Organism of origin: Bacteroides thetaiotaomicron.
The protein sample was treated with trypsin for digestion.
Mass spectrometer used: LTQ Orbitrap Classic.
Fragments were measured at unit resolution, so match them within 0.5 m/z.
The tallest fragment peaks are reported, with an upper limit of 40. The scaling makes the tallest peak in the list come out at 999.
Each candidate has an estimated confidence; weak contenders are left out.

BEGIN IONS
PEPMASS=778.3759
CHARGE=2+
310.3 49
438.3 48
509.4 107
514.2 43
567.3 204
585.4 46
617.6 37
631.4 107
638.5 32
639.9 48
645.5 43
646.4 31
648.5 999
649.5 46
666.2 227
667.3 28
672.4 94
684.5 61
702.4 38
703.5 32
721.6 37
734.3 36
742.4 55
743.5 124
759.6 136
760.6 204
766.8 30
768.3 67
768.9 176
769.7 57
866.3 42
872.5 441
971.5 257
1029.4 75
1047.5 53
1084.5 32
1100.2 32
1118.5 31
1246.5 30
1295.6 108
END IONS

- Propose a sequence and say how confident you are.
  1. EMPNLVEAYAQYK, 99%

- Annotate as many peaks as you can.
  - y2, 310.3
- y3, 438.3
- y4, 509.4
- b5-H2O, 567.3
- b5, 585.4
- y11(2+), 648.5
- y5, 672.4
- b6, 684.5
- y6, 743.5
- prec-H2O(2+), 768.9
- y7, 872.5
- y8, 971.5
- b9, 1047.5
- b10, 1118.5
- b11, 1246.5
- y11, 1295.6

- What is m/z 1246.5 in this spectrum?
  Ion: b11. m/z: 1246.5. Corresponds to the first 11 residues (EMPNLVEAYAQ), charge 1+.

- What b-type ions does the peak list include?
  b5, b6, b9, b10 and b11.

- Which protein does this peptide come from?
  AhpC/TSA family protein (KHY35_01550, A0A943DNP4), residues 272 to 284 (shared; other genes: 5).

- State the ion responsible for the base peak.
  The m/z 648.5 peak is y11(2+), meaning the last 11 residues (PNLVEAYAQYK), charge 2+.